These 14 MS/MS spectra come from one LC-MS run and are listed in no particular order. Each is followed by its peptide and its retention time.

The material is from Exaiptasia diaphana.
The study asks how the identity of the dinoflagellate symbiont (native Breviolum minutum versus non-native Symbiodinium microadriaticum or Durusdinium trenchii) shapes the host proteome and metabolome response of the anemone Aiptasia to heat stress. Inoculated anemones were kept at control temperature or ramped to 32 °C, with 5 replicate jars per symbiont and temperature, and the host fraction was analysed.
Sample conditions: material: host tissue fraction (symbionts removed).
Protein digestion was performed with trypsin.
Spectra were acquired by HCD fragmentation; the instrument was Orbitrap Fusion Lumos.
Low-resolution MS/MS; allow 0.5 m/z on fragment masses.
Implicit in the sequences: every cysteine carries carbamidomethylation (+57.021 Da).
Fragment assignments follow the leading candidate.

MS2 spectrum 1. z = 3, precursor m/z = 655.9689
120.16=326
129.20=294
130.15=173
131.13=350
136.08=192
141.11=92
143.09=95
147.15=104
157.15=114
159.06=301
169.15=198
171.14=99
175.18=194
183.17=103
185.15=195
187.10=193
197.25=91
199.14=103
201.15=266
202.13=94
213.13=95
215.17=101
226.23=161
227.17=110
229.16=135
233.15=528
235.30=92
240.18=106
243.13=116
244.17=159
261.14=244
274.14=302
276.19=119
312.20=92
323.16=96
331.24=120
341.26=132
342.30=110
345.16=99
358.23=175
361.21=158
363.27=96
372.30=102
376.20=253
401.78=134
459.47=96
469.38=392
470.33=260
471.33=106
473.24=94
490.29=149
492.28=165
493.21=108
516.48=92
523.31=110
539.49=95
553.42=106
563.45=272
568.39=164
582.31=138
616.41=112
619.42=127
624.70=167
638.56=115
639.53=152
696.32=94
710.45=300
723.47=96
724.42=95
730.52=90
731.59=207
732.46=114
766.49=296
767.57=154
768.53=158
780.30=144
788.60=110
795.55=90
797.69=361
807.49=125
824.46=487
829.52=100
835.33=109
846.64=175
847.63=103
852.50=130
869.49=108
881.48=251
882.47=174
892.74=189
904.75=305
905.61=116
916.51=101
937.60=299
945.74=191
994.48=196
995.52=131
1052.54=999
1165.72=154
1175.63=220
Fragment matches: {"y1": 175.18, "y2": 361.21, "y3": 490.29, "y5": 766.49, "y6": 881.48, "y7": 994.48, "y12(2+)": 797.69, "y14(2+)": 904.75, "b3": 274.14, "y1-18": 157.15, "b2-18": 141.11, "b5-18": 469.38, "a2": 131.13, "immonium F": 120.16, "y5 M+1": 767.57, "y6 M+1": 882.47, "y7 M+1": 995.52}
Top candidate: SADVNQDNKLDFEEWR - almost certain
Eluted at 45.6 min

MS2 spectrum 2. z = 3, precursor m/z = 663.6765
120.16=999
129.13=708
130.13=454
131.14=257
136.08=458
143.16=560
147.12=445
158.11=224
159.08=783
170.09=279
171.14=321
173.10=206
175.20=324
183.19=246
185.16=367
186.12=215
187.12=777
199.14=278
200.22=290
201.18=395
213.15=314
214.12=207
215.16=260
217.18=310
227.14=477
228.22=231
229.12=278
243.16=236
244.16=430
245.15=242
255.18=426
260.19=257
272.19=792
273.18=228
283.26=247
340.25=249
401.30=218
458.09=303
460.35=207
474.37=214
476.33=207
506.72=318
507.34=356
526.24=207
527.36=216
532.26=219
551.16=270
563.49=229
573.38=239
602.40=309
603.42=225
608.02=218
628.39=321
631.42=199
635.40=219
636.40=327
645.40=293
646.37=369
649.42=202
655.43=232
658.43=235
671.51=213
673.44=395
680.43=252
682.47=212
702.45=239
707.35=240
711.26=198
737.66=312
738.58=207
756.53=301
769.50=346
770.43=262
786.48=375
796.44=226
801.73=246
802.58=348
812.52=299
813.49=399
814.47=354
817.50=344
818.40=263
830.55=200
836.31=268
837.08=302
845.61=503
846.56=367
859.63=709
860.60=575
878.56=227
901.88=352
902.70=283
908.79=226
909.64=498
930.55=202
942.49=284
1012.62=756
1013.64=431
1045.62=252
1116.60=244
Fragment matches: {"y1": 147.12, "y2": 260.19, "y4": 474.37, "y6": 702.45, "y7": 817.50, "y8": 930.55, "y9": 1045.62, "y10": 1116.60, "y12(2+)": 680.43, "y15(2+)": 845.61, "y16(2+)": 901.88, "y1-18": 129.13, "y2-17": 243.16, "b4-17": 526.24, "b11-18(2+)": 635.40, "a2": 272.19, "a3": 401.30, "immonium W": 159.08}
Top candidate: WLENSDKADLDVETLLK - almost certain
Eluted at 61.5 min

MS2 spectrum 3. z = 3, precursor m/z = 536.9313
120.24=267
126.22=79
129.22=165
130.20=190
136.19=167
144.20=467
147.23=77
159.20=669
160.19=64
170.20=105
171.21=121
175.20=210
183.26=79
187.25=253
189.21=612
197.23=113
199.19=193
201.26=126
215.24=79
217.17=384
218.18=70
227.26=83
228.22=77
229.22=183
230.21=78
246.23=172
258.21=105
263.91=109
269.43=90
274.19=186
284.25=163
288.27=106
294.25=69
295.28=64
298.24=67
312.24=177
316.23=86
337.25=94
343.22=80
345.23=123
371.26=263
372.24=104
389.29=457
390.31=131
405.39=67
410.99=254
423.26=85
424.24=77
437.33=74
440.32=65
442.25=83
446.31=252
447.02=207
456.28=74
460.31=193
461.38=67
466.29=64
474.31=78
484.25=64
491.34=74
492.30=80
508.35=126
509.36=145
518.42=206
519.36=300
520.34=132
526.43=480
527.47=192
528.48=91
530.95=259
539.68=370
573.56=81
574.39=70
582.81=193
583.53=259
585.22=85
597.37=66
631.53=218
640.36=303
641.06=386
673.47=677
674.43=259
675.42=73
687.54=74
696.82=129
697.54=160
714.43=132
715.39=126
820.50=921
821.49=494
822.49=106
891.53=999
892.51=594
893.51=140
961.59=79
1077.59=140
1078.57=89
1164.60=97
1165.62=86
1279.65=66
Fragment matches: {"y1": 175.20, "y2": 288.27, "y3": 389.29, "y4": 526.43, "y4(2+)": 263.91, "y5": 673.47, "y5(2+)": 337.25, "y6": 820.50, "y6(2+)": 410.99, "y7": 891.53, "y7(2+)": 446.31, "y7(3+)": 298.24, "y8": 1077.59, "y8(2+)": 539.68, "y9": 1164.60, "y9(2+)": 582.81, "y10": 1279.65, "y10(2+)": 640.36, "y11(2+)": 696.82, "b2": 217.17, "y4-18": 508.35, "y4-17": 509.36, "y7-18(2+)": 437.33, "y10-18(2+)": 631.53, "b2-18": 199.19, "b3-18": 312.24, "a2": 189.21, "immonium F": 120.24, "immonium W": 159.20, "y3 M+1": 390.31, "y4 M+1": 527.47, "y5 M+1": 674.43, "y6 M+1": 821.49, "y7 M+1": 892.51, "y8 M+1": 1078.57, "y9 M+1": 1165.62}
Top candidate: DTIDSWAFFHTLR - almost certain
Eluted at 63.6 min

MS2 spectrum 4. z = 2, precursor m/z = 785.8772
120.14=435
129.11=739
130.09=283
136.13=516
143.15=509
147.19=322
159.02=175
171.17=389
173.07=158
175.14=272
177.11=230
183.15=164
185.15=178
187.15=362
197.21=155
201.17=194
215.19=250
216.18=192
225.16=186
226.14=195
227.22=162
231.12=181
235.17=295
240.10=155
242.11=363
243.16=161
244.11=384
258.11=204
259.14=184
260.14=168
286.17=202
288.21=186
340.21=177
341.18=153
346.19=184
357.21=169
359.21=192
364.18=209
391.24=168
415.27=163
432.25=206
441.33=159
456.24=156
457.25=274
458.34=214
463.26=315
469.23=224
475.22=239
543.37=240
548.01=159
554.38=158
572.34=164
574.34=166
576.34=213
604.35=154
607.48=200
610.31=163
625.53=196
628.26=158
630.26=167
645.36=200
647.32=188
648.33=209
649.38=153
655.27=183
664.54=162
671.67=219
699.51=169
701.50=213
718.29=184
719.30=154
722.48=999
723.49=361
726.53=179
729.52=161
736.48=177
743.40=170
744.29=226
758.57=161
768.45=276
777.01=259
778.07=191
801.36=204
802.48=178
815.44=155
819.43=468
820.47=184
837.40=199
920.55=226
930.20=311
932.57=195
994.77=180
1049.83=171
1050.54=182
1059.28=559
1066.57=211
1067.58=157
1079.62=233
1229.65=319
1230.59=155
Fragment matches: {"y1": 147.19, "y4": 432.25, "y6": 647.32, "y7": 718.29, "y8": 819.43, "y9": 932.57, "y10": 1079.62, "y12(2+)": 664.54, "b2": 244.11, "b3": 391.24, "y1-18": 129.11, "y4-17": 415.27, "b2-18": 226.14, "b4-17": 475.22, "precursor-18(2+)": 777.01, "immonium F": 120.14, "y8 M+1": 820.47}
Top candidate: QDFTFITASQNNGK - almost certain
Eluted at 43.5 min

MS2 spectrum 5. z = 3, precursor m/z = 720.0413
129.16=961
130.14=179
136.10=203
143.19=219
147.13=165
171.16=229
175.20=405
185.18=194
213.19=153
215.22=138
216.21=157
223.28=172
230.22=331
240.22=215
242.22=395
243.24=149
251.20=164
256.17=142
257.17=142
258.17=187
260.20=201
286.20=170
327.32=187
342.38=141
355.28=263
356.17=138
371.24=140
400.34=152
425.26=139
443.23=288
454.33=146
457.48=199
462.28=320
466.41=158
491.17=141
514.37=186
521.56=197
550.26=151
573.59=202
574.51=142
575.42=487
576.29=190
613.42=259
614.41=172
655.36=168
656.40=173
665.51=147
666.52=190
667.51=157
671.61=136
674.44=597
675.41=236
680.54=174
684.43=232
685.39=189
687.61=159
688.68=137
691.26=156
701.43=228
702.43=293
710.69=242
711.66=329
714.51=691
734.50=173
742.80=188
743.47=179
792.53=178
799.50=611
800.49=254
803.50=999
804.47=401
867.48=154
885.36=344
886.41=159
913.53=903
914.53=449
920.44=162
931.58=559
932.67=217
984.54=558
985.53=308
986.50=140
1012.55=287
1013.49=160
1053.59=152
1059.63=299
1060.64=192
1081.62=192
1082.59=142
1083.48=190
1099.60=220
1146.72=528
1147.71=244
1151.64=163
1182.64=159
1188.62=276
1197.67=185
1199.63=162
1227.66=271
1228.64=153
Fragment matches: {"y1": 175.20, "y4": 462.28, "y5": 575.42, "y6": 674.44, "y7": 803.50, "y8": 931.58, "y9": 1059.63, "y10": 1146.72, "y12(2+)": 680.54, "b4": 514.37, "b5": 613.42, "b6": 684.43, "b7": 799.50, "b7(2+)": 400.34, "b8": 913.53, "b8(2+)": 457.48, "b9": 1012.55, "b10": 1099.60, "b10(2+)": 550.26, "b11": 1227.66, "b14(2+)": 792.53, "y2-18": 286.20, "b10-18": 1081.62, "a2": 242.22, "y5 M+1": 576.29, "y6 M+1": 675.41, "b7 M+1": 800.49, "y7 M+1": 804.47, "b8 M+1": 914.53, "y8 M+1": 932.67, "b9 M+1": 1013.49, "y9 M+1": 1060.64, "b10-18 M+1": 1082.59, "y10 M+1": 1147.71, "b11 M+1": 1228.64}
Top candidate: LRDEVADNVSQKEVIASER - almost certain
Eluted at 27.3 min

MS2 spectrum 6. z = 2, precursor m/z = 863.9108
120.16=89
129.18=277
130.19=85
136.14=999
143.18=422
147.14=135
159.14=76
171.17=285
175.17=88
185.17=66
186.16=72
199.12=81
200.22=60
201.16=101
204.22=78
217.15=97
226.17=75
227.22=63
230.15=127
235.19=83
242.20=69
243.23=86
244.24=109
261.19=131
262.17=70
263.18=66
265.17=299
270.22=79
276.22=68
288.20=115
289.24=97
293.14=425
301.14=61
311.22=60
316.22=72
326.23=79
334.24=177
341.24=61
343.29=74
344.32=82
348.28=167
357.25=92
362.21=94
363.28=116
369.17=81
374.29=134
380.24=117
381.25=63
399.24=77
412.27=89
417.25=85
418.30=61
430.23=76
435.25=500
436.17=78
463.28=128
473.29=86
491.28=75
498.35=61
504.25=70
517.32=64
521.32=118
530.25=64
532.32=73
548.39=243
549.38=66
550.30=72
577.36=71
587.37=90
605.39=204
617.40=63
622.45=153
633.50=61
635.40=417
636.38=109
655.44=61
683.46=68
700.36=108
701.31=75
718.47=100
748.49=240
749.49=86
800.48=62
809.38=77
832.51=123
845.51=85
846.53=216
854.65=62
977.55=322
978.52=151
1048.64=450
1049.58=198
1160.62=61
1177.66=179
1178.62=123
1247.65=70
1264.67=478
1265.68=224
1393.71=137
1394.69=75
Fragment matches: {"y1": 147.14, "y2": 261.19, "y3": 348.28, "y4": 435.25, "y5": 548.39, "y6": 635.40, "y7": 748.49, "y9": 977.55, "y10": 1048.64, "y11": 1177.66, "y12": 1264.67, "y13": 1393.71, "b2": 171.17, "b3": 334.24, "b4": 463.28, "b5": 550.30, "y1-18": 129.18, "y2-18": 243.23, "y2-17": 244.24, "y4-18": 417.25, "y6-18": 617.40, "y8-18": 845.51, "y11-17": 1160.62, "y12-17": 1247.65, "b3-18": 316.22, "b5-18": 532.32, "a2": 143.18, "immonium Y": 136.14, "y4 M+1": 436.17, "y5 M+1": 549.38, "y6 M+1": 636.38, "y7 M+1": 749.49, "y9 M+1": 978.52, "y10 M+1": 1049.58, "y11 M+1": 1178.62, "y12 M+1": 1265.68, "y13 M+1": 1394.69}
Top candidate: AVYESEANDLSLSSNK - almost certain
Eluted at 36.5 min

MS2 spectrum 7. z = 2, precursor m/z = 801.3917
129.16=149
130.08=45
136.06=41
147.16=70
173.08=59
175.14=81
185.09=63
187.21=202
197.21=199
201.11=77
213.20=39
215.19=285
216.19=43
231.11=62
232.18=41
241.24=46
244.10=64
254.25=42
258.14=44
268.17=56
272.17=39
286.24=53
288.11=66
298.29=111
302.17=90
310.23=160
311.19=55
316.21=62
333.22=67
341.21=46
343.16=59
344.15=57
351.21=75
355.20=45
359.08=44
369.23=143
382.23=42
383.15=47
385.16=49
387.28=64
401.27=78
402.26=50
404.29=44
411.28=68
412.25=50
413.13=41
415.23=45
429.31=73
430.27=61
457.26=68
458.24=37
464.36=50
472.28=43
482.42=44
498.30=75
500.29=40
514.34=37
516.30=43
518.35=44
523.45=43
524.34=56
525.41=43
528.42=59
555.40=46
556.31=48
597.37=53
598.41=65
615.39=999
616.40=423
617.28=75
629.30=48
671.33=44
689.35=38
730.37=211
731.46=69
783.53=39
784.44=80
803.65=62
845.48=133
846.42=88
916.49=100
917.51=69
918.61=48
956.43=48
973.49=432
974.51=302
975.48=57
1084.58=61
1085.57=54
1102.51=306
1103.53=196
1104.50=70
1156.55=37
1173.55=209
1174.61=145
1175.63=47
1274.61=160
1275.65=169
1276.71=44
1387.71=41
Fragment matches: {"y1": 175.14, "y2": 232.18, "y3": 333.22, "y4": 404.29, "y5": 518.35, "y6": 615.39, "y7": 730.37, "y8": 845.48, "y9": 916.49, "y10": 973.49, "y11": 1102.51, "y12": 1173.55, "y13": 1274.61, "y14": 1387.71, "b2": 215.19, "b4": 429.31, "y3-17": 316.21, "y4-17": 387.28, "y6-18": 597.37, "y6-17": 598.41, "y10-17": 956.43, "y12-17": 1156.55, "b2-18": 197.21, "b3-18": 310.23, "b4-18": 411.28, "b5-18": 482.42, "a2": 187.21, "a4": 401.27, "a5": 472.28, "y6 M+1": 616.40, "y7 M+1": 731.46, "y8 M+1": 846.42, "y9 M+1": 917.51, "y10 M+1": 974.51, "y11 M+1": 1103.53, "y12 M+1": 1174.61}
Top candidate: ITITAEGADDPNATGR - almost certain
Eluted at 30.6 min

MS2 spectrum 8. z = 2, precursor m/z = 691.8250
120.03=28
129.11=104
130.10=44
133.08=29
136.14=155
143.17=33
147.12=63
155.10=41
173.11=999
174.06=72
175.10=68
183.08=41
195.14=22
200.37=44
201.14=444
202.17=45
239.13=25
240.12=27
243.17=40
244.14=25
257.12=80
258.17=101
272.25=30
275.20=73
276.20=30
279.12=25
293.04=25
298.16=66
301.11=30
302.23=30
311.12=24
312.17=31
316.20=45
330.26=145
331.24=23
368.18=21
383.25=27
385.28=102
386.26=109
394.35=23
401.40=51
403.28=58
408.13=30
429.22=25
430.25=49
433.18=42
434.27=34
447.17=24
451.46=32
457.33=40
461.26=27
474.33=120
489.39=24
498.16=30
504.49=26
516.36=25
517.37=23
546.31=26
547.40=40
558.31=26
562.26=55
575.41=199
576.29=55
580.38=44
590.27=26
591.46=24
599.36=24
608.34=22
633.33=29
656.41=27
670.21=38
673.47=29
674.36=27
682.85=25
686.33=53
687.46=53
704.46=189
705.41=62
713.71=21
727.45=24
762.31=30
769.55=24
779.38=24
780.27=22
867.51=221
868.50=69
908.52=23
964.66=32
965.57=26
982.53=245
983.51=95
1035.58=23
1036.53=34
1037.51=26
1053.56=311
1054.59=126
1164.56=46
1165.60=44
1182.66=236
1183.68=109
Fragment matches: {"y1": 147.12, "y2": 275.20, "y3": 403.28, "y4": 474.33, "y5": 575.41, "y6": 704.46, "y7": 867.51, "y8": 982.53, "y9": 1053.56, "y10": 1182.66, "b2": 201.14, "b3": 330.26, "b4": 401.40, "b5": 516.36, "y1-18": 129.11, "y2-17": 258.17, "y3-18": 385.28, "y3-17": 386.26, "y4-17": 457.33, "y9-18": 1035.58, "y9-17": 1036.53, "y10-18": 1164.56, "b3-18": 312.17, "b4-18": 383.25, "a2": 173.11, "immonium Y": 136.14, "y5 M+1": 576.29, "y6 M+1": 705.41, "y7 M+1": 868.50, "y8 M+1": 983.51, "y9-17 M+1": 1037.51, "y9 M+1": 1054.59, "y10 M+1": 1183.68}
Top candidate: SLEADYETAQQK - almost certain
Eluted at 24.8 min

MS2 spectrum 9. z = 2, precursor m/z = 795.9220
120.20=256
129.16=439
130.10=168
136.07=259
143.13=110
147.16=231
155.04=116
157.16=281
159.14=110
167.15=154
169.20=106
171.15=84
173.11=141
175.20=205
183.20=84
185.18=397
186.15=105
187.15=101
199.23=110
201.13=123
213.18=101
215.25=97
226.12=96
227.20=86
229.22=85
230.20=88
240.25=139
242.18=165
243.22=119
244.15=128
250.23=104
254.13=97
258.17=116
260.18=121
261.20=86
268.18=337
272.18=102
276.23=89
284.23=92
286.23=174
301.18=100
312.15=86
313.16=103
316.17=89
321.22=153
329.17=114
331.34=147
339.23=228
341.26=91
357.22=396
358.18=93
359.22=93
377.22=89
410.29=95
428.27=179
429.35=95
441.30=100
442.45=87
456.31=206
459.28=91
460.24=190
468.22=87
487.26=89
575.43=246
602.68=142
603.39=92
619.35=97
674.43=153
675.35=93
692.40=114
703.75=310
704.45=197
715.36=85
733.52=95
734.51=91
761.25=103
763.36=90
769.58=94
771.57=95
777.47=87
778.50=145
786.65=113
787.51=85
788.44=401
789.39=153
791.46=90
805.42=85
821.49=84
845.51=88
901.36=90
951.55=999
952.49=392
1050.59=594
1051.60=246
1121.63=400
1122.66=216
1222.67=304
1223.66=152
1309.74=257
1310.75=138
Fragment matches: {"y1": 147.16, "y2": 260.18, "y3": 331.34, "y4": 460.24, "y5": 575.43, "y6": 674.43, "y7": 788.44, "y8": 951.55, "y9": 1050.59, "y10": 1121.63, "y11": 1222.67, "y12": 1309.74, "y13(2+)": 703.75, "b2": 185.18, "y1-18": 129.16, "y2-18": 242.18, "b2-18": 167.15, "a2": 157.16, "a4": 341.26, "immonium Y": 136.07, "y7 M+1": 789.39, "y8 M+1": 952.49, "y9 M+1": 1051.60, "y10 M+1": 1122.66, "y11 M+1": 1223.66, "y12 M+1": 1310.75}
Top candidate: LAPSTAVYNVDEALK - almost certain
Eluted at 50.0 min

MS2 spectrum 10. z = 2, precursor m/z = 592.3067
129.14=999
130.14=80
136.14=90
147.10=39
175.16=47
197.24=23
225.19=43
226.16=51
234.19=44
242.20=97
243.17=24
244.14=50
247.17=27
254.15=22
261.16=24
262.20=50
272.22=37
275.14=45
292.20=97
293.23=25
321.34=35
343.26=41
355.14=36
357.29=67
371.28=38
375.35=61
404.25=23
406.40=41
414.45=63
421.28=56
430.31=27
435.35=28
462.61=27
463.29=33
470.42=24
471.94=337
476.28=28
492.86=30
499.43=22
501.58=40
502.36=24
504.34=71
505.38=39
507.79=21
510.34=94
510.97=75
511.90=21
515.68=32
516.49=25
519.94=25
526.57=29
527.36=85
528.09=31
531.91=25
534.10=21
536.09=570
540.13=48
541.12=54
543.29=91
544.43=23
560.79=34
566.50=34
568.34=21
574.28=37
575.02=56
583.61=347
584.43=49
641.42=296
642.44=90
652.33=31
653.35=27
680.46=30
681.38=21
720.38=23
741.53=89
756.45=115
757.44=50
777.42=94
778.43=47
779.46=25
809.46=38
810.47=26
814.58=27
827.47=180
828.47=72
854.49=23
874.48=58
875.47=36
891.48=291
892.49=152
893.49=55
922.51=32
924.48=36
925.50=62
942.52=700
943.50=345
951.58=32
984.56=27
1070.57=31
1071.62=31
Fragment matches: {"y1": 175.16, "y2": 262.20, "y3": 375.35, "y4": 504.34, "y5": 641.42, "y6": 756.45, "y7": 827.47, "y8": 942.52, "y8(2+)": 471.94, "y9": 1070.57, "y9(2+)": 536.09, "b2": 242.20, "b5": 543.29, "b6": 680.46, "b8": 922.51, "y8-18": 924.48, "y8-17": 925.50, "b2-17": 225.19, "precursor-18(2+)": 583.61, "b5 M+1": 544.43, "y5 M+1": 642.44, "y6 M+1": 757.44, "y7 M+1": 828.47, "y8 M+1": 943.50}
Top candidate: LKDADHEISR - almost certain
Eluted at 11.3 min

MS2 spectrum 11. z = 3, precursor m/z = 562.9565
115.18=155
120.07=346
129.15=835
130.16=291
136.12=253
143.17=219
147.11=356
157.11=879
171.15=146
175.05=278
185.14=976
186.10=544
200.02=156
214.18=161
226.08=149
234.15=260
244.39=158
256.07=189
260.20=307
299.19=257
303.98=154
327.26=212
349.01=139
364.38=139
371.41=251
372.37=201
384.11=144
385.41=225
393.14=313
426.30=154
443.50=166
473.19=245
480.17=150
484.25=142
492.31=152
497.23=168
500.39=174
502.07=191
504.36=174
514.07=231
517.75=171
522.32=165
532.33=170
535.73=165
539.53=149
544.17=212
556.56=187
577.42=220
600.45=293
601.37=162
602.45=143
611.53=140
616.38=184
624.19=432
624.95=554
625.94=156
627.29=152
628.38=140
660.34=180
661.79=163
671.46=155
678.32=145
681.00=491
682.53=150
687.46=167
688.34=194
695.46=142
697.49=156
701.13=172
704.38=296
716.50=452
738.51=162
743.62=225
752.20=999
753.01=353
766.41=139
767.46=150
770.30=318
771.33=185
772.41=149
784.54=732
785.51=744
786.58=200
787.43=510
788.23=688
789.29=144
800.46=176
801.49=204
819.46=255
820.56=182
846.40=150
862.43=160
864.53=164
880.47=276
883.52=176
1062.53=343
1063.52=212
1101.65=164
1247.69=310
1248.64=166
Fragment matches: {"y1": 147.11, "y2": 260.20, "y4": 504.36, "y6": 704.38, "y7": 819.46, "y9": 1062.53, "y11": 1247.69, "y11(2+)": 624.19, "y12(2+)": 681.00, "y13(2+)": 716.50, "y14(2+)": 752.20, "y15(2+)": 787.43, "b2": 185.14, "b4": 327.26, "b6": 497.23, "b10(2+)": 492.31, "y1-18": 129.15, "a2": 157.11, "a4": 299.19, "y9 M+1": 1063.52, "y11 M+1": 1248.64}
Top candidate: IAAAIGKDQDAEDEIK - almost certain
Eluted at 26.5 min

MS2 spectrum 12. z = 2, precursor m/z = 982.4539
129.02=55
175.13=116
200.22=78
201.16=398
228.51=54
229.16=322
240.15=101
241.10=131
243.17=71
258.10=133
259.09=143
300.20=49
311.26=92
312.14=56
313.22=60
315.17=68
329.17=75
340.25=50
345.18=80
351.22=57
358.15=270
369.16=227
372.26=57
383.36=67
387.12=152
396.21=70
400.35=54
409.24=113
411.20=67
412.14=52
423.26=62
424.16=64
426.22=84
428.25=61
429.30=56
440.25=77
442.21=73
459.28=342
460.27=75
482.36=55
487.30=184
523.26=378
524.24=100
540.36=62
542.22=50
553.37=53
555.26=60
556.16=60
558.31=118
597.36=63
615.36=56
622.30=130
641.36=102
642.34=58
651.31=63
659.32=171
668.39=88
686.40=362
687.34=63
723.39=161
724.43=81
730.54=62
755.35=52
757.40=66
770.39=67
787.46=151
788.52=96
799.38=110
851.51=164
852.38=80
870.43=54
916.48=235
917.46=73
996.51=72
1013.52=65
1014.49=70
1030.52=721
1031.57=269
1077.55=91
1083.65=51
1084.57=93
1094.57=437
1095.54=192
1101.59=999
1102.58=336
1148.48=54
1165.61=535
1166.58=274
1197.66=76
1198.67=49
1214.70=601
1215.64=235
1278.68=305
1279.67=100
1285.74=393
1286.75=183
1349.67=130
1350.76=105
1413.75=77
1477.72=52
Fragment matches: {"y1": 175.13, "y3": 409.24, "y4": 523.26, "y5": 622.30, "y6": 723.39, "y7": 851.51, "y9": 1094.57, "y10": 1165.61, "y11": 1278.68, "y12": 1349.67, "y13": 1477.72, "b2": 229.16, "b3": 358.15, "b4": 487.30, "b5": 615.36, "b6": 686.40, "b7": 799.38, "b8": 870.43, "y9-17": 1077.55, "y10-17": 1148.48, "b3-18": 340.25, "b5-18": 597.36, "b6-18": 668.39, "a2": 201.16, "a4": 459.28, "a13": 1413.75, "y4 M+1": 524.24, "b6 M+1": 687.34, "y6 M+1": 724.43, "y10 M+1": 1166.58, "y11 M+1": 1279.67, "y12 M+1": 1350.76}
Top candidate: DLEEQALANEQTVNSM[Oxidation]R - almost certain
Eluted at 45.2 min

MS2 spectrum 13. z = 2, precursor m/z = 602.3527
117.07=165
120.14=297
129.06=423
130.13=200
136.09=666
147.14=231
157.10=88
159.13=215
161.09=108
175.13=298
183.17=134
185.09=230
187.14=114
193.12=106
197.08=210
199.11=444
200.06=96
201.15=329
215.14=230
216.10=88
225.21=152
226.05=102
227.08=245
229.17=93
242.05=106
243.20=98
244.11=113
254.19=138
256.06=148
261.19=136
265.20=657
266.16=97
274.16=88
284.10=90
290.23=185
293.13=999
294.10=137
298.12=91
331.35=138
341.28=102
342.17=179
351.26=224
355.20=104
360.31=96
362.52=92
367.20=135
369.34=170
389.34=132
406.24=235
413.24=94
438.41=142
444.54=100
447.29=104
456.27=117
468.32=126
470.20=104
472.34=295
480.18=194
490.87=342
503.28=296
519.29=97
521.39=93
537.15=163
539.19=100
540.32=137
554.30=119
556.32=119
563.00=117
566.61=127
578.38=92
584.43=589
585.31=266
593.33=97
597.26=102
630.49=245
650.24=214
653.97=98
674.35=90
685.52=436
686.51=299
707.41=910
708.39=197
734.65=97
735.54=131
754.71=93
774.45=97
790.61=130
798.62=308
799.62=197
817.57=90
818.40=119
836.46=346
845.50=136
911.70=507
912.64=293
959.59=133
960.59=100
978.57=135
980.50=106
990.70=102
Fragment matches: {"y1": 147.14, "y3": 331.35, "y6": 584.43, "y7": 685.52, "y8": 798.62, "y9": 911.70, "b2": 293.13, "b3": 406.24, "b4": 519.29, "b7": 774.45, "y1-18": 129.06, "y2-17": 201.15, "a2": 265.20, "precursor-18(2+)": 593.33, "y6 M+1": 585.31, "y8 M+1": 799.62, "y9 M+1": 912.64}
Top candidate: YELLTPGVIAK - almost certain
Eluted at 49.4 min

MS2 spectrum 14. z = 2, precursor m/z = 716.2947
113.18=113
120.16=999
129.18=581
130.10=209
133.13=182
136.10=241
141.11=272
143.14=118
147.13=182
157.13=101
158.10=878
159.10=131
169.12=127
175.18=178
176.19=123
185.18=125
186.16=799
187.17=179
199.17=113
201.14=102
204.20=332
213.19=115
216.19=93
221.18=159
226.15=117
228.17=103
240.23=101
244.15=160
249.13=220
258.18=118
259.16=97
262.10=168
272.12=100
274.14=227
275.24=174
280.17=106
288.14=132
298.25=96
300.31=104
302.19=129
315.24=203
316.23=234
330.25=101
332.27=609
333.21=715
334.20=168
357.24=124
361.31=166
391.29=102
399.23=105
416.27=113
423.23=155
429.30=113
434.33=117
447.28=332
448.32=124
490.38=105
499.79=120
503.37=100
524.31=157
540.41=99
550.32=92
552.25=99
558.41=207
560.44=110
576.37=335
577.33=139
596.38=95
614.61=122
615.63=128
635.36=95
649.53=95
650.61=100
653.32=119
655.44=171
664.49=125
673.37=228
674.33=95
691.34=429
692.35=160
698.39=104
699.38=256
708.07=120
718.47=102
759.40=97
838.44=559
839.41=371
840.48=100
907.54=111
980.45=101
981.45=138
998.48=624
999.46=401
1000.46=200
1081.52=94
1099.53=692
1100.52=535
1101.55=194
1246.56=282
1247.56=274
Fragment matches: {"y1": 147.13, "y2": 204.20, "y3": 275.24, "y4": 332.27, "y5": 447.28, "y6": 576.37, "y7": 691.34, "y8": 838.44, "y9": 998.48, "y9(2+)": 499.79, "y10": 1099.53, "y10(2+)": 550.32, "y11": 1246.56, "b2": 186.16, "b3": 333.21, "b4": 434.33, "y1-18": 129.18, "y3-17": 258.18, "y5-18": 429.30, "y7-18": 673.37, "y9-18": 980.45, "y9-17": 981.45, "y10-18": 1081.52, "b2-17": 169.12, "b3-17": 316.23, "b4-18": 416.27, "a2": 158.10, "b3-18 or y4-17": 315.24, "immonium F": 120.16, "y5 M+1": 448.32, "y7 M+1": 692.35, "y8 M+1": 839.41, "y9 M+1": 999.46, "y11 M+1": 1247.56}
Top candidate: NAFTCFDEDGAGK - almost certain
Eluted at 36.7 min